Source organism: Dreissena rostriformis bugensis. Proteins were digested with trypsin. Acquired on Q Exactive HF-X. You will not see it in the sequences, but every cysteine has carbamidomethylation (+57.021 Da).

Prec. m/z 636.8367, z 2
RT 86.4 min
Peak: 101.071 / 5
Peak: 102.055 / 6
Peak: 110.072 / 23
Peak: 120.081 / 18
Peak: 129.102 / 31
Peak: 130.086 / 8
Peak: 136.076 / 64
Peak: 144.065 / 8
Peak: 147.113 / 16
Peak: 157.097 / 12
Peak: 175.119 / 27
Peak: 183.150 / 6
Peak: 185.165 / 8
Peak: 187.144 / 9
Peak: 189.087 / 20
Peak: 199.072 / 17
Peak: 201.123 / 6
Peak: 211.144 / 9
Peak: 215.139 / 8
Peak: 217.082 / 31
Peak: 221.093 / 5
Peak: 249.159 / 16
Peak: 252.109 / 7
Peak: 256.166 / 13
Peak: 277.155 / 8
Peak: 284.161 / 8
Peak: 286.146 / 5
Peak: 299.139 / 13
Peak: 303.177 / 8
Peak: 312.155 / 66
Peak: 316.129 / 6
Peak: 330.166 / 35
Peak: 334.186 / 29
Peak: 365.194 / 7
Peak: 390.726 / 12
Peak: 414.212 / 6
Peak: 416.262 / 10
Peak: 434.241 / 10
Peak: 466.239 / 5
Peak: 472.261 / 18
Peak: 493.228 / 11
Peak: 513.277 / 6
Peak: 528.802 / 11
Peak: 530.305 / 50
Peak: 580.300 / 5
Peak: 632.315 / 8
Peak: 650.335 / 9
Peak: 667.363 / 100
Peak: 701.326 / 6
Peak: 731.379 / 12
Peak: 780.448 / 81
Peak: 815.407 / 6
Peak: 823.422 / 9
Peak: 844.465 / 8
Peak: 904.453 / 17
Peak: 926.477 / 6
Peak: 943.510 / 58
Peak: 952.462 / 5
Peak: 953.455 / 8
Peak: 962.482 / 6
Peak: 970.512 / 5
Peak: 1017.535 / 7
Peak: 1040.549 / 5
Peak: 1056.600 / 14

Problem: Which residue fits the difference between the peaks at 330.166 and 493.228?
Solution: The gap equals 163.062 and corresponds to tyrosine (Y), which has a residue mass of 163.063.

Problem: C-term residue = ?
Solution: It is arginine (R).

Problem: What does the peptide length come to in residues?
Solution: 10 amino acid residues.

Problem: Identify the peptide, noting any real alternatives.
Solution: DTLYLHNIQR 0.99

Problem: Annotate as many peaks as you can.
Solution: 101.071 (Imm-Q), 110.072 (Imm-H), 136.076 (Imm-Y), 175.119 (y_1), 187.144 (int. TL-CO), 189.087 (a_2), 199.072 (b_2-H2O), 215.139 (int. TL), 217.082 (b_2), 249.159 (int. LY-CO), 252.109 (int. HN), 277.155 (int. LY), 303.177 (y_2), 312.155 (b_3-H2O), 330.166 (b_3), 334.186 (y_5++), 365.194 (int. LHN), 390.726 (y_6++), 414.212 (int. YLH), 416.262 (y_3), 472.261 (y_7++), 493.228 (b_4), 513.277 (y_4-NH3), 528.802 (y_8++), 530.305 (y_4), 650.335 (y_5-NH3), 667.363 (y_5), 780.448 (y_6), 926.477 (y_7-NH3), 943.510 (y_7), 1056.600 (y_8)

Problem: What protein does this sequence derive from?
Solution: Uncharacterized protein (DPMN_088269, A0A9D4KUR2, Dreissena polymorpha), residues 72 to 81.

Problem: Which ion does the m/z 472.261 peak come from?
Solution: m/z: 472.261 | Ion: y_7++ | Description: the last 7 residues (YLHNIQR), charge 2+

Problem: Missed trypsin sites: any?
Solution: No.

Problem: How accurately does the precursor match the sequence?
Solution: Computed m/z 636.8384, giving -2.7 ppm error.